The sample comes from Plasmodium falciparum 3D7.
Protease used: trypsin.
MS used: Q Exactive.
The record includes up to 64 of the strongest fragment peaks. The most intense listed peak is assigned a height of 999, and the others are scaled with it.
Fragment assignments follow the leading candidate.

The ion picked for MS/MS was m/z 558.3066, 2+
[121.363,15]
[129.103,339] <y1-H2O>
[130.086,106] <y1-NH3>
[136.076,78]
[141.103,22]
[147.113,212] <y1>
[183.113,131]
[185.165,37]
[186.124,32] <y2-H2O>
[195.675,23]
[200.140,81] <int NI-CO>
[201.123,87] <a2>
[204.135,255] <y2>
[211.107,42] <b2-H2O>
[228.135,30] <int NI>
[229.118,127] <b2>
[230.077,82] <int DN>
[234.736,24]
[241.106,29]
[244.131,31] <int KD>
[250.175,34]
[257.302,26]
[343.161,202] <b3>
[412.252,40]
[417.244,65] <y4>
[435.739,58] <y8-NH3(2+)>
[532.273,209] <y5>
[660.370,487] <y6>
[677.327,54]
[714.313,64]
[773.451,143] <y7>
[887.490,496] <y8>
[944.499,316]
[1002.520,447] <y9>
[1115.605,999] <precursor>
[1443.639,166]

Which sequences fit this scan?
LDNIKDNVGK
Match probability: 99%

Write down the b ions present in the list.
b2 and b3.

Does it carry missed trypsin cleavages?
1 (after K5).

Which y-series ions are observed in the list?
y1, y2, y4, y5, y6, y7, y8 and y9.

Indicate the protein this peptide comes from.
Merozoite surface protein 1 (MSP1, Q8I0U8), residues 243 to 252.